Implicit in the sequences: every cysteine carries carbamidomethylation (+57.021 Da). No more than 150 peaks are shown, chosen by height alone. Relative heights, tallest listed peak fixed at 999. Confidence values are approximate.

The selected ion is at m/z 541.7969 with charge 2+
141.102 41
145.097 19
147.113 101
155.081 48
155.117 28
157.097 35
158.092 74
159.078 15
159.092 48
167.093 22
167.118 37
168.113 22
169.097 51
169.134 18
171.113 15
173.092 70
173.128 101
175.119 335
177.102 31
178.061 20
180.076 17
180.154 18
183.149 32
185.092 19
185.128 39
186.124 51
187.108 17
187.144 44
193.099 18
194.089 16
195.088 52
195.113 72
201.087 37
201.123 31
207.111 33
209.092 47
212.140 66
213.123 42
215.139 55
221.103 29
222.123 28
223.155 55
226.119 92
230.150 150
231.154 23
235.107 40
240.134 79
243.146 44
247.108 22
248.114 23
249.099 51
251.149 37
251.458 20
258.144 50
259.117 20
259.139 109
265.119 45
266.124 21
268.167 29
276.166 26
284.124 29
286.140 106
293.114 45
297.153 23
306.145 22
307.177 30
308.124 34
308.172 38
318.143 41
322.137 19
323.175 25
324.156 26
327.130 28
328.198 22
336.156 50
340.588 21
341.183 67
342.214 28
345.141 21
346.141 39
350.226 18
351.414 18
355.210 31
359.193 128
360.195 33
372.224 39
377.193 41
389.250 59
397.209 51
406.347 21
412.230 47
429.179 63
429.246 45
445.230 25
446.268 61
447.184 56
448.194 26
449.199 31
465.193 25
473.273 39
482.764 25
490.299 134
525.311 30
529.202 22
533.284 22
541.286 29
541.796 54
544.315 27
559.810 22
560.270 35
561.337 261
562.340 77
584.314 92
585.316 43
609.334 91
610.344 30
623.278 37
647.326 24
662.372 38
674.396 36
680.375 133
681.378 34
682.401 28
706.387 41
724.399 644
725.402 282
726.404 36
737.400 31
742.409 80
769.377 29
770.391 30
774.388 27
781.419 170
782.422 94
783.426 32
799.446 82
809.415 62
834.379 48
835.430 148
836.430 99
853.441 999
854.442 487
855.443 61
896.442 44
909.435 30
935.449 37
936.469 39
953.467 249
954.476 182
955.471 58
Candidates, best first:
1) TKEYATLTR, almost certain, 99%
Molecular formula: C47H79N13O16 | Mass error: +2.3 ppm | Share of listed intensity explained: 53% | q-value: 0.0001 | Source protein: Sterol 24-C-methyltransferase (MMYC01_206857, A0A175VZF3) | Location: 75-83 | Residues the ladder does not order: T1-K2
Peak identities:
145.097: int. AT-CO
155.081: int. AT-H2O
158.092: y1-NH3
173.092: int. AT
175.119: y1
187.144: int. TL-CO
207.111: int. YA-CO
212.140: b2-H2O
213.123: b2-NH3
215.139: int. TL
230.150: b2
231.154: b2 iso1
235.107: int. YA
240.134: int. KE-H2O
258.144: int. KE
259.139: y2-NH3
265.119: int. EY-CO
276.166: y2
293.114: int. EY
297.153: b5(2+)
318.143: int. YAT-H2O
336.156: int. YAT
341.183: b3-H2O
359.193: b3
360.195: b3 iso1
372.224: y3-NH3
389.250: y3
473.273: y4-NH3
490.299: y4
533.284: precursor-NH3(2+)
541.796: precursor(2+)
561.337: y5
562.340: y5 iso1
706.387: y6-H2O
724.399: y6
725.402: y6 iso1
726.404: y6 iso2
835.430: y7-H2O
836.430: y7-H2O iso1
853.441: y7
854.442: y7 iso1
855.443: y7 iso2

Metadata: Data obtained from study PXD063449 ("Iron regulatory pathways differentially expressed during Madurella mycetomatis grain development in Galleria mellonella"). The biological source of the sample is Madurella mycetomatis. Protease: trypsin. Spectra were recorded on Q Exactive using HCD fragmentation.